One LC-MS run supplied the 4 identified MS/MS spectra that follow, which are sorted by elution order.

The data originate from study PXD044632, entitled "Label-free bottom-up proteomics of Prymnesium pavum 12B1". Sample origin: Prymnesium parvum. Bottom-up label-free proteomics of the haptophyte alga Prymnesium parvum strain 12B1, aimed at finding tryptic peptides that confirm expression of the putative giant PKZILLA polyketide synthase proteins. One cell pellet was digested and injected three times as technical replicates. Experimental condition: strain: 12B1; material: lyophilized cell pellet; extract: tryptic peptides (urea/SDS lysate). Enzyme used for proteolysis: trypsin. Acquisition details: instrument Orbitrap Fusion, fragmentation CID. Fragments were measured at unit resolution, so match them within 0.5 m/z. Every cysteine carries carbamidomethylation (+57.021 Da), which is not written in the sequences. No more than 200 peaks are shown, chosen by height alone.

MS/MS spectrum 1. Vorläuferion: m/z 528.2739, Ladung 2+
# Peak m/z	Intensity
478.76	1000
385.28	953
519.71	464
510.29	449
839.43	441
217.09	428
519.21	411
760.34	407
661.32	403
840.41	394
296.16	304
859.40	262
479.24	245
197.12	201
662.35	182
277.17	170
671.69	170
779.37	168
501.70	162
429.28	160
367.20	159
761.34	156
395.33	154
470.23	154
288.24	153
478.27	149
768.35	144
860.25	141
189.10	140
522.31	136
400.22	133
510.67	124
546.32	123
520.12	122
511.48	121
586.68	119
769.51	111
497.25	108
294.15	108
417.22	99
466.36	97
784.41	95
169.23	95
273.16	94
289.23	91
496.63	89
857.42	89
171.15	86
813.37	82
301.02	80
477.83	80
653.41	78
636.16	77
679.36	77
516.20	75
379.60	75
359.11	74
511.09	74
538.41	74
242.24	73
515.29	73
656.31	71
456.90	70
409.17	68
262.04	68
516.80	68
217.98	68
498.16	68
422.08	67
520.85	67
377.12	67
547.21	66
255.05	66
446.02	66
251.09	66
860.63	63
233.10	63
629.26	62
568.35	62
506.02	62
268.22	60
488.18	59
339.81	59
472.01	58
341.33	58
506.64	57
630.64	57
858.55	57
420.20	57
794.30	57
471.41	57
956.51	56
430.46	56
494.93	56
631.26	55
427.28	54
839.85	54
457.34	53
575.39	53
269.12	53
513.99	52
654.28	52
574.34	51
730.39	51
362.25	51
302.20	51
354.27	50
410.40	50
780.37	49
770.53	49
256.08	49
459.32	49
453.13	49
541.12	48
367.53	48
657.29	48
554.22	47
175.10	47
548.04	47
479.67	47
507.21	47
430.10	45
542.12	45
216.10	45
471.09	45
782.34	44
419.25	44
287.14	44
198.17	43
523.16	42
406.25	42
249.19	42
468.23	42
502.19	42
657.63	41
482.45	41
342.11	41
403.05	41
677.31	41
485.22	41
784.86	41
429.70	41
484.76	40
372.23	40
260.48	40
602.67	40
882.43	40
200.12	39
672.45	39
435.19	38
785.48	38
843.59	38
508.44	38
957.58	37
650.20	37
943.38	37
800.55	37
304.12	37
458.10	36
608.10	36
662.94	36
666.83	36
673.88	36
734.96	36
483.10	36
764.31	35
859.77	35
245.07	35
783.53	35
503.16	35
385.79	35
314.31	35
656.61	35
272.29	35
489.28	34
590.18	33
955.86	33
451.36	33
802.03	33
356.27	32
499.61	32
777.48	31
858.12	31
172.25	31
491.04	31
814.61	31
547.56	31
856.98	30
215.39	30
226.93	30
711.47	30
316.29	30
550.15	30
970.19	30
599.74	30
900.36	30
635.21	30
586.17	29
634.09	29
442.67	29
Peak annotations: 175.10 -> y1, 197.12 -> b2, 268.22 -> a3, 296.16 -> b3, 395.33 -> b4, 400.22 -> y3-NH3, 417.22 -> y3, 478.76 -> y8++, 510.29 -> b5, 519.71 -> parent-H2O++, 546.32 -> y4, 661.32 -> y5, 662.35 -> y5 M+1, 760.34 -> y6, 761.34 -> y6 M+1, 859.40 -> y7, 956.51 -> y8, 957.58 -> y8 M+1
Best match: VPVVDEQNR
How sure: almost certain
Close rivals: none

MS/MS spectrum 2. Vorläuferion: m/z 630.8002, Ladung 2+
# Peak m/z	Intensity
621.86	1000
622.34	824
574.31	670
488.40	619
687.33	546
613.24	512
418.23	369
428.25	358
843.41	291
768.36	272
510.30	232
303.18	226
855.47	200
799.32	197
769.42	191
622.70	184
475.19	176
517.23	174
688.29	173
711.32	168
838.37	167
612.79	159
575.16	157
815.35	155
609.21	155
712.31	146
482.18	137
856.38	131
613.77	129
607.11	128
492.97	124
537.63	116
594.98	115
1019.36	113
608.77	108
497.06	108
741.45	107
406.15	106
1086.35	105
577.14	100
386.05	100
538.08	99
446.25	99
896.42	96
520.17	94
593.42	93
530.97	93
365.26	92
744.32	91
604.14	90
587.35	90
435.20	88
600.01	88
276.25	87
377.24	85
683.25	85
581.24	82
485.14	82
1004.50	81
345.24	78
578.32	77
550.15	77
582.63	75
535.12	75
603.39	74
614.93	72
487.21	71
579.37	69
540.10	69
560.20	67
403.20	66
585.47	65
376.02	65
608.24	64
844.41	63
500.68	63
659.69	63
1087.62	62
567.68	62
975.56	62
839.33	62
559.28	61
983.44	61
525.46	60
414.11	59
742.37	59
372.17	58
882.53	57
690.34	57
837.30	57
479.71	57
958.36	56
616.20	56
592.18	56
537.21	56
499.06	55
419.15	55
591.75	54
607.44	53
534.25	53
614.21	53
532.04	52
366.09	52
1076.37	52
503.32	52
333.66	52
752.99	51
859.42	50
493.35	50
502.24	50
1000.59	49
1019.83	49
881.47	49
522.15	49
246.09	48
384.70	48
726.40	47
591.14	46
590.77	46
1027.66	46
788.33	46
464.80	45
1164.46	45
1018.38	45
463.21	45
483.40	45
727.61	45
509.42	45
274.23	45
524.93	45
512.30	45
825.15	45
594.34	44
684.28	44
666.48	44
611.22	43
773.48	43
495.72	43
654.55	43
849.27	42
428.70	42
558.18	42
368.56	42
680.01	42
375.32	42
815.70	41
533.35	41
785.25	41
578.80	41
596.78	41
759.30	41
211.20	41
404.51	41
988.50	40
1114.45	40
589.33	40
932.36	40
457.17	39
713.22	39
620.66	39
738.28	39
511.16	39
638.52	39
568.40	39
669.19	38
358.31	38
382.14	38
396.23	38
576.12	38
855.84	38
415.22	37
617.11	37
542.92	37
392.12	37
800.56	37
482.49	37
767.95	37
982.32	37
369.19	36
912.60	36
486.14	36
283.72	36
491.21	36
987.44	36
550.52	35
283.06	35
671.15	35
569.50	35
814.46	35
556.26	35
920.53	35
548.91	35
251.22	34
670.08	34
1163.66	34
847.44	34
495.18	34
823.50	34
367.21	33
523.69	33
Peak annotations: 303.18 -> y2, 418.23 -> y3, 419.15 -> y3 M+1, 428.25 -> b4-H2O, 446.25 -> b4, 488.40 -> y8++, 517.23 -> y4, 574.31 -> y5, 575.16 -> y5 M+1, 621.86 -> parent-H2O++, 687.33 -> y6 or b6, 744.32 -> b7, 815.35 -> y7, 843.41 -> b8, 844.41 -> b8 M+1, 1086.35 -> b10
Best match: ADVCQLGVDQR
How sure: almost certain
Close rivals: none

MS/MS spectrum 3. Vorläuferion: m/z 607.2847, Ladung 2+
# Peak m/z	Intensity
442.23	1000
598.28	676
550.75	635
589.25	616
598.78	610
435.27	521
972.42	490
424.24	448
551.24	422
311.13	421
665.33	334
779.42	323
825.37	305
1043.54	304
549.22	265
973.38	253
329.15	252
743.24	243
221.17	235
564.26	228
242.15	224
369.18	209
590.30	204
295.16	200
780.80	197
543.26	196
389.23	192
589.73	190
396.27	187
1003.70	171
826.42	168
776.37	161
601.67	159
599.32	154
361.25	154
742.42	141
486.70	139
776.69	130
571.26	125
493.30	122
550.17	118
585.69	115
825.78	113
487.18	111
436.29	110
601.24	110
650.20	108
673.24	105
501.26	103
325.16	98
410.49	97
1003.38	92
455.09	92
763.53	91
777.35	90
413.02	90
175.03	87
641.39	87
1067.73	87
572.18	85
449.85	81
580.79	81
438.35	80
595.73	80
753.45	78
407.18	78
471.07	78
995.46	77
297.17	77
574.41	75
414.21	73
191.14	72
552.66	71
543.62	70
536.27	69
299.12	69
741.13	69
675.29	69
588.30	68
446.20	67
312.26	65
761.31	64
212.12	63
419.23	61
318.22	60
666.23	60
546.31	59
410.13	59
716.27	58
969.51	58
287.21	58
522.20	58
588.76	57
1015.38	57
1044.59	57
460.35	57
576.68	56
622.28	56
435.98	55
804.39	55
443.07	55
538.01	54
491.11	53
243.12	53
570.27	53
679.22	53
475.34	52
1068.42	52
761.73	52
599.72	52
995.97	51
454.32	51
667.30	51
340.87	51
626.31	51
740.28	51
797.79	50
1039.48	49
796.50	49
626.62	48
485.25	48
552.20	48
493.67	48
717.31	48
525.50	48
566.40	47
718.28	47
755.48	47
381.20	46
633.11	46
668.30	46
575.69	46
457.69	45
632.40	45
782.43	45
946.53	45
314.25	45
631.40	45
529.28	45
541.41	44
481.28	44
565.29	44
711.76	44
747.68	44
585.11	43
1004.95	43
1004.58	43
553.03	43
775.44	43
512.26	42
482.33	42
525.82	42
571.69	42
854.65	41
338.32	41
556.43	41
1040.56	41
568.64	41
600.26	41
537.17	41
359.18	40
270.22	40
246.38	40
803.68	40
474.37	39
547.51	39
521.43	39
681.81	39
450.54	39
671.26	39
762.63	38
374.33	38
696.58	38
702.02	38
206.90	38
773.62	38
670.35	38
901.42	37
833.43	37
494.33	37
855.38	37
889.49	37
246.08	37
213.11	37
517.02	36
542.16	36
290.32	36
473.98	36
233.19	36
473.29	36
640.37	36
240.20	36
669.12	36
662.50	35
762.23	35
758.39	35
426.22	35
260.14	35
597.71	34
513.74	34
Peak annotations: 175.03 -> y1, 242.15 -> b3, 361.25 -> a4, 389.23 -> b4, 435.27 -> y3, 486.70 -> y7++, 543.26 -> y8++, 549.22 -> b5, 550.17 -> b5 M+1, 564.26 -> y4, 565.29 -> y4 M+1, 598.28 -> parent-H2O++, 650.20 -> b6, 665.33 -> y5, 666.23 -> y5 M+1, 761.31 -> b7-H2O, 779.42 -> b7, 825.37 -> y6, 972.42 -> y7, 973.38 -> y7 M+1, 1039.48 -> b9, 1040.56 -> b9 M+1
Best match: AGIFCTEPYR
How sure: almost certain
Close rivals: none

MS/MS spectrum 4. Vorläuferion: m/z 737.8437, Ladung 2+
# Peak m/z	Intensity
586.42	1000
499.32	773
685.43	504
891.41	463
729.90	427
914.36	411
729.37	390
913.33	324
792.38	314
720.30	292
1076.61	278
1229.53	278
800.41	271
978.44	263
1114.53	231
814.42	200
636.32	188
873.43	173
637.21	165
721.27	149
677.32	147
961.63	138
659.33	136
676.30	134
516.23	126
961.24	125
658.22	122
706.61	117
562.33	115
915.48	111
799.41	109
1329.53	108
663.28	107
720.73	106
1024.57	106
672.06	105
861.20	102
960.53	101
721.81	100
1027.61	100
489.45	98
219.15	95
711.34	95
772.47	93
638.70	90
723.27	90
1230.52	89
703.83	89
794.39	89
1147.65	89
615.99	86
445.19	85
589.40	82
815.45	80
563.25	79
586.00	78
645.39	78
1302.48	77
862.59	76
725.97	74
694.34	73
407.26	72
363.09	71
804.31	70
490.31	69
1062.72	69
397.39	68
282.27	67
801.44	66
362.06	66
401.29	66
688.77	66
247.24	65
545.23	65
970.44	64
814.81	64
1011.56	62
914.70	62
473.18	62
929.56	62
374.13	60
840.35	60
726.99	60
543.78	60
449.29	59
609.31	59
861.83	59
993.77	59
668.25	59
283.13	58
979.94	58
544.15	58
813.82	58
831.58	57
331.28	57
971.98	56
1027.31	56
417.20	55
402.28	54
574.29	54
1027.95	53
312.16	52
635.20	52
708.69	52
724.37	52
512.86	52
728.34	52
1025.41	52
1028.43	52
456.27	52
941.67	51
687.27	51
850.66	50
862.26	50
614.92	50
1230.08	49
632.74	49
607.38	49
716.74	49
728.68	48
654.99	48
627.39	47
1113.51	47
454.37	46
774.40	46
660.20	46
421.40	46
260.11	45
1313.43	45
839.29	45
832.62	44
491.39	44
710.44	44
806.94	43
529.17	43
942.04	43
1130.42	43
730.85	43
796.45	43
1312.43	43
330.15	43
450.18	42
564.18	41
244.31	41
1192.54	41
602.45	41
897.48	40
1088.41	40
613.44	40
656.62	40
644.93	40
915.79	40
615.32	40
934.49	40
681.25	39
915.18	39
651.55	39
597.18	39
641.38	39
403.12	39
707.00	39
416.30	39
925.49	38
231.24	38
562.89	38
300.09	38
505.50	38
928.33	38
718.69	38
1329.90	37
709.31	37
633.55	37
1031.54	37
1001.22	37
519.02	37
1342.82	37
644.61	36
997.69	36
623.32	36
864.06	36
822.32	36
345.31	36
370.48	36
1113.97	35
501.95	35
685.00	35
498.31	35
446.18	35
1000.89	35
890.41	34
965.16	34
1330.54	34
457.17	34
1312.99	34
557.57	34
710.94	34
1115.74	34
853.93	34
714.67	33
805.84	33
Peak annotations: 219.15 -> a2, 260.11 -> y2, 362.06 -> b3, 374.13 -> y3, 489.45 -> y4, 562.33 -> b5, 636.32 -> y5, 658.22 -> b6-H2O, 659.33 -> b6-NH3, 660.20 -> b6-NH3 M+1, 676.30 -> b6, 799.41 -> y6, 839.29 -> b7, 913.33 -> y7, 1113.51 -> y9
Best match: VFDSLNYM[+15.9949]DNLK
How sure: highly likely
Close rivals: none